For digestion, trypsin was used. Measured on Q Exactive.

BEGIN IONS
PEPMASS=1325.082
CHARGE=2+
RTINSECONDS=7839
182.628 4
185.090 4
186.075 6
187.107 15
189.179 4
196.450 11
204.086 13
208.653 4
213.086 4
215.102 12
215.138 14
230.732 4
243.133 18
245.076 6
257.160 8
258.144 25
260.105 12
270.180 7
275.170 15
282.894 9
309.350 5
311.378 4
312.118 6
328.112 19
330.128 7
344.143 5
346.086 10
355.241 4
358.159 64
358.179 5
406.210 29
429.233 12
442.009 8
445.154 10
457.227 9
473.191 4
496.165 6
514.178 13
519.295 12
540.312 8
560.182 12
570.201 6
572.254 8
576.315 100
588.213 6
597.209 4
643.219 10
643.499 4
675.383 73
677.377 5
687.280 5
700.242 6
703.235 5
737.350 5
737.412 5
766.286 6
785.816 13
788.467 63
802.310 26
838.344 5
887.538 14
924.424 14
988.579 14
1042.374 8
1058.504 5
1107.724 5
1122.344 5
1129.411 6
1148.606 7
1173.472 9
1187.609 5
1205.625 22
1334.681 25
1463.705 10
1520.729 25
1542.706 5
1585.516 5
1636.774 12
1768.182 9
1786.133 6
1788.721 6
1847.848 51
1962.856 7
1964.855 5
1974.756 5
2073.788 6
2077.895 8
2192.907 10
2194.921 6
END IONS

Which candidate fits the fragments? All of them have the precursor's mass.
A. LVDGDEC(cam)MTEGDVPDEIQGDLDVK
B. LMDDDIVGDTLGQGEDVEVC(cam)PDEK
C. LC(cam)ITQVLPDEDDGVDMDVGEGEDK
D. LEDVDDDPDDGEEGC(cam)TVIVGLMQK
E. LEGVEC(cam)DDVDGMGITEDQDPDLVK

Option D.

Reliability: 0.99
Peak identities:
y5 576.315
y6 675.383
b3 358.159
y7 788.467
y17 1847.848
y3 406.210
b7 802.310
y14 1520.729
y2-NH3 258.144
y12 1334.681
y11 1205.625
DDP internal 328.112
b2 243.133
y2 275.170
DV-CO internal 187.107
y17++ 924.424
y8 887.538
y9 988.579
a2 215.138
PDDGE internal 514.178
MQ internal 260.105
y4 519.295
a4 429.233
DV internal 215.102
y20 2192.907
DDD internal 346.086
y13 1463.705
DVDD internal 445.154
PDDGEE internal 643.219
b4 457.227
y2-H2O 257.160
b5 572.254
y19 2077.895
DVD internal 330.128
y18 1962.856
y10 1148.606
IVG internal 270.180
ED internal 245.076
b10 1129.411
b6 687.280
b18 1974.756
y11-H2O 1187.609
EDV internal 344.143
DP internal 213.086
DP-CO internal 185.090